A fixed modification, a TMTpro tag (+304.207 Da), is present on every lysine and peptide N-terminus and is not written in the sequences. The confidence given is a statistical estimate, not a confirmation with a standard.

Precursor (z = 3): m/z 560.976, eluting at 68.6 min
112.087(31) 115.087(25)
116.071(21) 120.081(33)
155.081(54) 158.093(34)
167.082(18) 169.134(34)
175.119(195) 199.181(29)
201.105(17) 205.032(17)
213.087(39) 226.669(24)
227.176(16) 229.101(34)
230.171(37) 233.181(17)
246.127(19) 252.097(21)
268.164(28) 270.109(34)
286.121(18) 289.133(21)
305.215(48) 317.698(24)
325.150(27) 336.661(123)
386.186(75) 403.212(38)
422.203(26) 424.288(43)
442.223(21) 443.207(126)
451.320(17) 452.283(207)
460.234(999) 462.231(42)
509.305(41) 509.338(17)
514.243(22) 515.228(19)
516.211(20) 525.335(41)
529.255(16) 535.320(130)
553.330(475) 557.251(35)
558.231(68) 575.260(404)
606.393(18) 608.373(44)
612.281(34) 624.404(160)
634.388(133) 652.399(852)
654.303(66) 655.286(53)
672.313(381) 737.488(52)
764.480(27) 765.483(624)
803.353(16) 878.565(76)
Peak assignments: {"y1 +R": 175.12, "y3 +PM": 403.21, "y4 +G": 460.23, "y5 +N(+0.98)": 575.26, "y6 +P": 672.31, "y6 2+": 336.66, "y7 +M": 803.35, "b1 +F": 452.28, "b2 +T": 553.33, "b3 +V": 652.40, "b4 +L": 765.48, "b5 +L": 878.57, "y1-NH3": 158.09, "y2-NH3": 289.13, "y3-NH3": 386.19, "y4-H2O": 442.22, "y4-NH3": 443.21, "y5-NH3": 558.23, "y6-NH3": 655.29, "b2-H2O": 535.32, "b3-H2O": 634.39, "a1": 424.29, "a2": 525.34, "a3": 624.40, "a4": 737.49, "internal GP": 155.08, "internal LL-CO": 199.18, "internal MP-CO": 201.11, "internal PN(+0.98)": 213.09, "internal LL": 227.18, "internal MP": 229.10, "internal PN(+0.98)G": 270.11, "internal GPM": 286.12, "imm. R-NH3": 112.09, "imm. F": 120.08, "tag ion": 305.22}
First choice: FTVLLMPN(+0.98)GPMR
Conf.: 99%
Explained intensity: 88%; Bonds covered: 10 of 11; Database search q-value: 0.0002; Protein's organism: Homo sapiens; Observed mass: 1679.906 Da; Residues whose order the peaks leave open: P10-M11

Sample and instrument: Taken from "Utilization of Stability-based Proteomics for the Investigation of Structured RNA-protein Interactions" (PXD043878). Organism(s): Homo sapiens. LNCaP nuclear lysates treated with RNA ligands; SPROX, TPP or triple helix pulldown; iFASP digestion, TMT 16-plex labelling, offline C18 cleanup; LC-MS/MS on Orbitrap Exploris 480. The protease here was trypsin. MS/MS on Orbitrap Exploris 480, fragmentation by HCD.